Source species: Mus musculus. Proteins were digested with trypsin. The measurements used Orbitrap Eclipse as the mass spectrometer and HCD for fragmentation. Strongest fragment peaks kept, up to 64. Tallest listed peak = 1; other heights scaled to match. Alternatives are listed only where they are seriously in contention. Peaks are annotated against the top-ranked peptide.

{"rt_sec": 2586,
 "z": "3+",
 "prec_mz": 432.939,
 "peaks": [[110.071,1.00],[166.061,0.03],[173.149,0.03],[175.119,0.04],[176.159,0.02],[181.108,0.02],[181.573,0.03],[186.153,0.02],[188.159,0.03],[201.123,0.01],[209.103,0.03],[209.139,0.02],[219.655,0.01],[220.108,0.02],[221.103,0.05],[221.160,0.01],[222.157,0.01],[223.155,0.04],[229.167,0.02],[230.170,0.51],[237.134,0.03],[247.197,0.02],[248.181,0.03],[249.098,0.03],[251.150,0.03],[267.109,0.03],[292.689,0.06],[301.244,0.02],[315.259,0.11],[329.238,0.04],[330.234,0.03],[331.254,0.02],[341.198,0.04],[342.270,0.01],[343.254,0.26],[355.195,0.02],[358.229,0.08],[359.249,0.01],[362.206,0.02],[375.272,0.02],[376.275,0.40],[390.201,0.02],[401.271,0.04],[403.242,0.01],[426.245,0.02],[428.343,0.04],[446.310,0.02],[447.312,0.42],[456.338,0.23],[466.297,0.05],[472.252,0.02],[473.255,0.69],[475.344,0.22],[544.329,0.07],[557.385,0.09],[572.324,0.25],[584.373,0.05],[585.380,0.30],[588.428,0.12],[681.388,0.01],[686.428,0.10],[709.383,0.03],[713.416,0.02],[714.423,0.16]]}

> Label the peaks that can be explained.
376.28 [y1], 475.34 [y2], 588.43 [y3], 358.23 [b1], 473.26 [b2], 572.32 [b3], 709.38 [b4], 355.20 [b4²⁺], 359.25 [y1-NH3], 330.23 [a1], 544.33 [a3], 681.39 [a4], 209.14 [VH-CO internal], 223.16 [HL-CO internal], 237.13 [VH internal], 251.15 [HL internal], 110.07 [immonium H], 230.17 [tag ion]

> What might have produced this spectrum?
[+229.1629]-QDVHLVK[+229.1629]
Confidence: 99%
Also possible: none in contention
Likely interfering peptide: [+229.1629]-LLEEHAK[+229.1629] (3+, m/z 433.27): 447.31 [y2], 456.34 [b2], 584.37 [y3], 585.38 [b3], 713.42 [y4], 714.42 [b4]